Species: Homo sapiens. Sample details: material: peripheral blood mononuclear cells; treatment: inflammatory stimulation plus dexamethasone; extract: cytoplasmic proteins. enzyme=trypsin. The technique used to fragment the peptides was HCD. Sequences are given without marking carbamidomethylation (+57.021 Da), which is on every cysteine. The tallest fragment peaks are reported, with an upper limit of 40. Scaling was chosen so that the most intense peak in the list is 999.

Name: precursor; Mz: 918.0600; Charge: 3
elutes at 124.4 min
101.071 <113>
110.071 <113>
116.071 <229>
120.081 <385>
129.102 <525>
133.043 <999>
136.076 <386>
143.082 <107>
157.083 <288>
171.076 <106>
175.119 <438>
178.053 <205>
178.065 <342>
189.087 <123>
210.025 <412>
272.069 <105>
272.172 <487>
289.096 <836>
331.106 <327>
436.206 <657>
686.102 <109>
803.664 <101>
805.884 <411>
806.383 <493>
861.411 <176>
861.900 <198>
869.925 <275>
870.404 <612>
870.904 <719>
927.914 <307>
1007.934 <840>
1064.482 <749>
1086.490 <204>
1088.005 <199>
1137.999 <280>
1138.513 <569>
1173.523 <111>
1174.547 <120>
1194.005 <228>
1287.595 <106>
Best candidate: STCQ(+0.98)FICDEGYSLSGPERLDCTR, probability 0.70; else STCQFICDEGYSLSGPERLDCTR at M+1, probability 0.20
A deamidated peptide is hard to tell from a heavier isotope of the unmodified one.
From protein: P-selectin (SELP, P16109) | Position in protein: 534-556 | Taxon: Homo sapiens
Interpreted peaks, taking the likeliest candidate: 120.081 is imm(F), 133.043 is imm(C(cam)), 136.076 is imm(Y), 171.076 is b(2)-H2O, 175.119 is y(1), 189.087 is b(2), 331.106 is b(3)-H2O, 805.884 is y(14)^2, 806.383 is y(14)^2+i, 861.900 is y(15)-NH3^2, 870.404 is y(15)^2, 870.904 is y(15)^2+i, 927.914 is y(16)^2, 1007.934 is y(17)^2, 1064.482 is y(18)^2, 1086.490 is y(9)-NH3, 1137.999 is y(19)^2, 1173.523 is y(10)-NH3, 1194.005 is y(20)-NH3^2